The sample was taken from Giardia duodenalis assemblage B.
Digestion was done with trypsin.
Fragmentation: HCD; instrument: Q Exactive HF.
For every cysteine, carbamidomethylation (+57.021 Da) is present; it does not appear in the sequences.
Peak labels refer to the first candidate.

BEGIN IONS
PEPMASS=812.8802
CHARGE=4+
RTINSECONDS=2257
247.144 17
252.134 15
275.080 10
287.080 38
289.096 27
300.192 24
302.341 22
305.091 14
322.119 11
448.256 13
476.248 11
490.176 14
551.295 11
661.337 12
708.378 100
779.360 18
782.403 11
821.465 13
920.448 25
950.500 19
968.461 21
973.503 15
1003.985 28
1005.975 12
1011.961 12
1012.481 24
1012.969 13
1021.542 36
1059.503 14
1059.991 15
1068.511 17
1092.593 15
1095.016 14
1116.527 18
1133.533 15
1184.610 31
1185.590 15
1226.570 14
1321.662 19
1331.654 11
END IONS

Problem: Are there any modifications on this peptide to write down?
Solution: None to report.

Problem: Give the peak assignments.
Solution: 252.134 [int. GPP], 287.080 [b3-H2O], 289.096 [int. CQ], 305.091 [b3], 490.176 [b5], 661.337 [y11++], 708.378 [y6], 779.360 [b8-H2O], 782.403 [y13++], 821.465 [y7], 920.448 [y24+++], 950.500 [y8], 968.461 [y17++], 1003.985 [y18++], 1021.542 [y9], 1059.503 [y19-NH3++], 1133.533 [y20++], 1184.610 [y10], 1226.570 [y21++], 1321.662 [y11], 1331.654 [y23++]

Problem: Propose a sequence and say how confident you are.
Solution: GSCQGPPIWMQAGEADNKHYAEIPGHIER - 0.99

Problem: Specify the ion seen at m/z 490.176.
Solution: The ion b5 gives the peak at m/z 490.176; it corresponds to the first 5 residues (GSCQG), charge 1+.